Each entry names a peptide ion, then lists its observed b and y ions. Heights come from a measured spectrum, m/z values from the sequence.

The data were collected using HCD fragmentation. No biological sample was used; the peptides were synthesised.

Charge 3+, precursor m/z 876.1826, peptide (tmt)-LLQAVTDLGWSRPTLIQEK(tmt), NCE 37
(343.254 m/z, 50) [b1]
(376.276 m/z, 40) [y1]
(456.338 m/z, 30) [b2]
(505.318 m/z, 10) [y2]
(584.397 m/z, 30) [b3]
(633.377 m/z, 20) [y3]
(655.434 m/z, 25) [b4]
(746.461 m/z, 10) [y4]
(754.502 m/z, 15) [b5]
(772.443 m/z, 10) [y11 2+]
(785.451 m/z, 15) [b12 2+]
(828.985 m/z, 100) [y12 2+]
(855.550 m/z, 5) [b6]
(859.545 m/z, 5) [y5]
(886.499 m/z, 5) [y13 2+]
(937.023 m/z, 10) [y14 2+]
(970.577 m/z, 45) [b7]
(986.557 m/z, 15) [y15 2+]
(1022.075 m/z, 25) [y16 2+]
(1057.646 m/z, 30) [y7]
(1083.661 m/z, 10) [b8]
(1086.105 m/z, 25) [y17 2+]
(1126.136 m/z, 10) [b18 2+]
(1140.683 m/z, 15) [b9]
(1142.647 m/z, 35) [y18 2+]

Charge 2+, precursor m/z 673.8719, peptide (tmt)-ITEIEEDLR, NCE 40
(175.119 m/z, 28) [y1]
(288.203 m/z, 100) [y2]
(343.254 m/z, 13) [b1]
(403.230 m/z, 4) [y3]
(444.302 m/z, 6) [b2]
(532.273 m/z, 3) [y4]
(573.345 m/z, 15) [b3]
(686.429 m/z, 5) [b4]
(774.399 m/z, 1) [y6]
(815.471 m/z, 3) [b5]
(944.514 m/z, 1) [b6]
(1004.490 m/z, 1) [y8]
(1059.541 m/z, 3) [b7]

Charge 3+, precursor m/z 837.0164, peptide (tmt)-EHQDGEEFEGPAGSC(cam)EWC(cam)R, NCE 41
(175.119 m/z, 36) [y1]
(248.639 m/z, 11) [b2 2+]
(312.669 m/z, 46) [b3 2+]
(335.150 m/z, 26) [y2]
(359.213 m/z, 71) [b1]
(370.182 m/z, 100) [b4 2+]
(398.693 m/z, 90) [b5 2+]
(463.214 m/z, 87) [b6 2+]
(496.272 m/z, 100) [b2]
(521.229 m/z, 41) [y3]
(527.736 m/z, 57) [b7 2+]
(624.330 m/z, 41) [b3]
(650.271 m/z, 14) [y4]
(739.357 m/z, 48) [b4]
(796.379 m/z, 23) [b5]
(810.302 m/z, 19) [y5]
(925.421 m/z, 36) [b6]
(954.356 m/z, 65) [y7]
(1007.389 m/z, 6) [y17 2+]
(1025.393 m/z, 32) [y8]
(1054.464 m/z, 31) [b7]
(1122.446 m/z, 19) [y9]
(1179.467 m/z, 36) [y10]

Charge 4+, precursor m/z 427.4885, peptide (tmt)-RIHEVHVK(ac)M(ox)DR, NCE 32
(175.119 m/z, 18) [y1]
(193.639 m/z, 3) [b1 2+]
(290.146 m/z, 3) [y2]
(304.147 m/z, 3) [y4 2+]
(318.711 m/z, 5) [b3 2+]
(334.533 m/z, 20) [b6 3+]
(353.681 m/z, 13) [y5 2+]
(367.556 m/z, 2) [b7 3+]
(383.232 m/z, 35) [b4 2+]
(386.271 m/z, 1) [b1]
(422.211 m/z, 3) [y6 2+]
(424.258 m/z, 19) [b8 3+]
(432.766 m/z, 38) [b5 2+]
(437.181 m/z, 9) [y3]
(471.745 m/z, 4) [y7 2+]
(473.269 m/z, 3) [b9 3+]
(501.296 m/z, 100) [b6 2+]
(511.612 m/z, 7) [b10 3+]
(550.830 m/z, 14) [b7 2+]
(607.287 m/z, 14) [y4]
(635.883 m/z, 2) [b8 2+]
(706.355 m/z, 7) [y5]
(765.457 m/z, 4) [b4]
(864.525 m/z, 6) [b5]

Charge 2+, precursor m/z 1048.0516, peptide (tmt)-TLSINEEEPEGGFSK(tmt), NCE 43
(331.218 m/z, 100) [b1]
(376.276 m/z, 46) [y1]
(444.302 m/z, 58) [b2]
(463.308 m/z, 32) [y2]
(531.334 m/z, 87) [b3]
(610.376 m/z, 12) [y3]
(644.418 m/z, 19) [b4]
(667.398 m/z, 8) [y4]
(724.419 m/z, 24) [y5]
(758.461 m/z, 21) [b5]
(887.504 m/z, 15) [b6]
(950.514 m/z, 29) [y7]
(1016.546 m/z, 8) [b7]
(1145.589 m/z, 5) [b8]

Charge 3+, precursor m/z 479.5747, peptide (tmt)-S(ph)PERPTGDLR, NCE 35
(175.119 m/z, 14) [y1]
(288.203 m/z, 100) [y2]
(329.680 m/z, 3) [y6 2+]
(390.186 m/z, 11) [b4 2+]
(397.169 m/z, 15) [b1]
(407.730 m/z, 5) [y7 2+]
(460.251 m/z, 2) [y4]
(520.778 m/z, 14) [y9 2+]
(561.299 m/z, 2) [y5]
(575.261 m/z, 29) [b8 2+]
(623.264 m/z, 2) [b3]
(631.803 m/z, 1) [b9 2+]
(658.352 m/z, 15) [y6]

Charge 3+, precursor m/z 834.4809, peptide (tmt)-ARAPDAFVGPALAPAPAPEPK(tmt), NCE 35
(237.168 m/z, 3) [y2 2+]
(350.216 m/z, 15) [y4 2+]
(370.716 m/z, 8) [b5 2+]
(376.276 m/z, 6) [y1]
(385.734 m/z, 2) [y5 2+]
(406.235 m/z, 3) [b6 2+]
(434.260 m/z, 5) [y6 2+]
(457.308 m/z, 2) [b2]
(469.779 m/z, 2) [y7 2+]
(473.328 m/z, 100) [y2]
(479.769 m/z, 9) [b7 2+]
(518.305 m/z, 2) [y8 2+]
(528.346 m/z, 1) [b3]
(529.303 m/z, 10) [b8 2+]
(557.814 m/z, 23) [b9 2+]
(602.371 m/z, 4) [y3]
(606.340 m/z, 18) [b10 2+]
(641.859 m/z, 62) [b11 2+]
(698.401 m/z, 27) [b12 2+]
(699.424 m/z, 56) [y4]
(733.919 m/z, 15) [b13 2+]
(740.425 m/z, 14) [b5]
(770.461 m/z, 8) [y5]
(811.462 m/z, 3) [b6]
(817.964 m/z, 2) [b15 2+]
(867.514 m/z, 30) [y6]
(938.551 m/z, 5) [y7]
(958.531 m/z, 11) [b7]
(1035.604 m/z, 18) [y8]
(1057.599 m/z, 11) [b8]
(1106.641 m/z, 3) [y9]
(1114.621 m/z, 16) [b9]
(1282.711 m/z, 8) [b11]
(1395.795 m/z, 5) [b12]
(1466.832 m/z, 10) [b13]
(1634.922 m/z, 2) [b15]

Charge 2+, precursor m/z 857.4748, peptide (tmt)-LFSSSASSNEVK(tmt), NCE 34
(343.254 m/z, 99) [b1]
(376.276 m/z, 100) [y1]
(475.344 m/z, 47) [y2]
(490.323 m/z, 49) [b2]
(577.355 m/z, 31) [b3]
(604.387 m/z, 15) [y3]
(664.387 m/z, 24) [b4]
(718.430 m/z, 16) [y4]
(751.419 m/z, 21) [b5]
(805.462 m/z, 24) [y5]
(822.456 m/z, 30) [b6]
(892.494 m/z, 34) [y6]
(909.488 m/z, 21) [b7]
(963.531 m/z, 20) [y7]
(996.520 m/z, 8) [b8]
(1050.563 m/z, 21) [y8]
(1110.563 m/z, 11) [b9]
(1137.595 m/z, 22) [y9]
(1224.627 m/z, 34) [y10]
(1239.605 m/z, 34) [b10]
(1338.674 m/z, 24) [b11]
(1371.695 m/z, 40) [y11]

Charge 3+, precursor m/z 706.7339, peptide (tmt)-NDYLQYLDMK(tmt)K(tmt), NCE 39
(344.213 m/z, 20) [b1]
(367.270 m/z, 5) [y2 2+]
(376.276 m/z, 69) [y1]
(432.791 m/z, 100) [y3 2+]
(459.240 m/z, 79) [b2]
(490.304 m/z, 14) [y4 2+]
(546.846 m/z, 7) [y5 2+]
(622.303 m/z, 37) [b3]
(628.378 m/z, 14) [y6 2+]
(692.407 m/z, 13) [y7 2+]
(733.534 m/z, 7) [y2]
(735.387 m/z, 25) [b4]
(748.949 m/z, 7) [y8 2+]
(830.481 m/z, 12) [y9 2+]
(863.446 m/z, 31) [b5]
(864.574 m/z, 8) [y3]
(871.963 m/z, 5) [b10 2+]
(887.994 m/z, 4) [y10 2+]
(979.601 m/z, 14) [y4]
(1026.509 m/z, 10) [b6]
(1092.685 m/z, 7) [y5]
(1139.593 m/z, 4) [b7]
(1254.620 m/z, 19) [b8]

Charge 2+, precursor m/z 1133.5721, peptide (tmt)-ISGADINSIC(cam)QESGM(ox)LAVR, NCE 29
(175.119 m/z, 27) [y1]
(274.187 m/z, 4) [y2]
(343.254 m/z, 57) [b1]
(345.224 m/z, 7) [y3]
(430.286 m/z, 25) [b2]
(458.309 m/z, 7) [y4]
(487.308 m/z, 11) [b3]
(558.345 m/z, 16) [b4]
(673.372 m/z, 100) [b5]
(749.397 m/z, 8) [y7]
(786.456 m/z, 24) [b6]
(878.440 m/z, 5) [y8]
(900.499 m/z, 21) [b7]
(962.449 m/z, 1) [y18 2+]
(987.531 m/z, 22) [b8]
(1006.499 m/z, 4) [y9]
(1100.615 m/z, 25) [b9]
(1166.529 m/z, 9) [y10]
(1260.646 m/z, 10) [b10]
(1279.613 m/z, 4) [y11]
(1366.645 m/z, 5) [y12]
(1388.704 m/z, 8) [b11]
(1480.688 m/z, 9) [y13]
(1517.747 m/z, 12) [b12]
(1593.772 m/z, 12) [y14]
(1604.779 m/z, 4) [b13]
(1661.800 m/z, 3) [b14]
(1708.799 m/z, 3) [y15]
(1808.836 m/z, 2) [b15]
(1836.858 m/z, 3) [y17]
(1923.890 m/z, 7) [y18]

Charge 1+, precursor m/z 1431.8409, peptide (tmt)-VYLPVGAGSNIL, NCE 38
(329.239 m/z, 60) [b1]
(492.302 m/z, 100) [b2]
(605.386 m/z, 59) [b3]
(702.439 m/z, 6) [b4]
(801.507 m/z, 6) [b5]
(827.462 m/z, 2) [y9]
(858.529 m/z, 5) [b6]
(929.566 m/z, 3) [b7]
(986.587 m/z, 1) [b8]
(1187.662 m/z, 2) [b10]